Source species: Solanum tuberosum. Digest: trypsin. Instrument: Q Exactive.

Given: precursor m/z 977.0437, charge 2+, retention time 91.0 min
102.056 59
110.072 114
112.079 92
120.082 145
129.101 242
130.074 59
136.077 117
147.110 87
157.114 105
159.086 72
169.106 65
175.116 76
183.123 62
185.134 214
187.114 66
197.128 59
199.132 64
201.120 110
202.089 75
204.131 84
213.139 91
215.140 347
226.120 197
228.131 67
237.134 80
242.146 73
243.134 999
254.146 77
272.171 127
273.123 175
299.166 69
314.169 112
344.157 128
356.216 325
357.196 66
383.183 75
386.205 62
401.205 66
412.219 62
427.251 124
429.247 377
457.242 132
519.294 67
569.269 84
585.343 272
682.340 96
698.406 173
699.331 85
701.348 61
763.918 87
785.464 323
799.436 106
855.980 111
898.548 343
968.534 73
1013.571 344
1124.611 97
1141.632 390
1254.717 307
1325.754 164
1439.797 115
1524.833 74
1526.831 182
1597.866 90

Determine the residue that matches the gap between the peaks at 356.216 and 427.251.
gap=71.035; residue=alanine (A); residue mass=71.037

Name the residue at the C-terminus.
Lysine, K.

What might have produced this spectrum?
LEIASNALQDLSLRPQGK 0.99

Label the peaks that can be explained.
b2 at 243.13 | y10 at 1141.63 | y4 at 429.25 | a2 at 215.14 | y9 at 1013.57 | y8 at 898.55 | b3 at 356.22 | y7 at 785.46 | y11 at 1254.72 | y5 at 585.34 | y1-H2O at 129.10 | internal-PQ at 226.12 | y14 at 1526.83 | y12 at 1325.75 | internal-ASNA at 344.16 | b4 at 427.25 | y13 at 1439.80 | internal-EIA at 314.17 | y16(2+) at 855.98 | y15(2+) at 799.44 | y10-NH3 at 1124.61 | b7-NH3 at 682.34 | y15 at 1597.87 | y14(2+) at 763.92 | y2 at 204.13 | b14 at 1524.83 | precursor-NH3(2+) at 968.53 | internal-EIAS at 401.21 | internal-IASN at 386.21 | y4-NH3 at 412.22 | E immonium at 102.06

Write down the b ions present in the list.
b2, b3, b4 and b14.

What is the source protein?
Prefoldin subunit 5 (KY290_000265, A0ABQ7WIX1), residues 44 to 61.

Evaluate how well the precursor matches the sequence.
Computed m/z 977.0418, giving +1.9 ppm error.

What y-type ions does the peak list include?
y2, y4, y5, y7, y8, y9, y10, y11, y12, y13, y14, y15 and y16.